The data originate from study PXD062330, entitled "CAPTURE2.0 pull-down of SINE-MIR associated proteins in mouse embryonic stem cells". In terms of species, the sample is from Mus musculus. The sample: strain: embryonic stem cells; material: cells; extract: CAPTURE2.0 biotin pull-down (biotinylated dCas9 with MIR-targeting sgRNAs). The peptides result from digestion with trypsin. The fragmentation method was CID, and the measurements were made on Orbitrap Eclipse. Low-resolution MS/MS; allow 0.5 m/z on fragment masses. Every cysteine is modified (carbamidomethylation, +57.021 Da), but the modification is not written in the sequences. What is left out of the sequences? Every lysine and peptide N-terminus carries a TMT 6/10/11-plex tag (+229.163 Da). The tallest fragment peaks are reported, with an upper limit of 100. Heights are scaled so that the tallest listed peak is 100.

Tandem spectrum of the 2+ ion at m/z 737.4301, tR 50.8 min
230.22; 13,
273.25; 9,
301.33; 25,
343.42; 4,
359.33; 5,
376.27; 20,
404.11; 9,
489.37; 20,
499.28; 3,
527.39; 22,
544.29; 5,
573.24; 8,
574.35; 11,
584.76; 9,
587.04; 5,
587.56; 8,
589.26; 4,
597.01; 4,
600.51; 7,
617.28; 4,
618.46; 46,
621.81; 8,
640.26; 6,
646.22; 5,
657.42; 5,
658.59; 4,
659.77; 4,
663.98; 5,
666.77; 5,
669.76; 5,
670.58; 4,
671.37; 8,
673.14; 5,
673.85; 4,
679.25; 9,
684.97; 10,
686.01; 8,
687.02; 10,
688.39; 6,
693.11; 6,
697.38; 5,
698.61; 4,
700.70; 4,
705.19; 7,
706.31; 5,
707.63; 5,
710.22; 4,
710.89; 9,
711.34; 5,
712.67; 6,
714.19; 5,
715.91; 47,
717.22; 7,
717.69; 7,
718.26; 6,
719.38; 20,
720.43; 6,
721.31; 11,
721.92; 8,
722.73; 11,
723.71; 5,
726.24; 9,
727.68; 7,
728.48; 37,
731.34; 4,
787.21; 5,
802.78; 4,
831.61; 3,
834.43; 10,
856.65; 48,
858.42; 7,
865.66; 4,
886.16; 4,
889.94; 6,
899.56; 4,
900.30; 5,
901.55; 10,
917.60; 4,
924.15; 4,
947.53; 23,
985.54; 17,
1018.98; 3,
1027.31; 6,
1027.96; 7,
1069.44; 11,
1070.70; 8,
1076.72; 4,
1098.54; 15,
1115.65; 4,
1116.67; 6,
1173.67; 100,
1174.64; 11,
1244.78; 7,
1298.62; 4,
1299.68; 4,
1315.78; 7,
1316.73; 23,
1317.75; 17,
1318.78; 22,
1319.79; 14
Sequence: APELTDELK - confident, 99%
Backbone bonds with an ion: 6 of 8
From protein: Deoxynucleotidyltransferase terminal-interacting protein 2 (Dnttip2, Q8R2M2)
Location: 652-660
Observed mass: 1472.846 Da
Order taken from the database: P2-E3, T5-D6
Matched peaks: {"a1": 273.25, "b1": 301.33, "y1-NH3": 359.33, "y1": 376.27, "y2": 489.37, "a3": 499.28, "b3": 527.39, "y3": 618.46, "prec-H2O 2+": 728.48, "y5": 834.43, "b6": 856.65, "y6": 947.53, "b7": 985.54, "b8": 1098.54, "y8": 1173.67, "y8 iso1": 1174.64}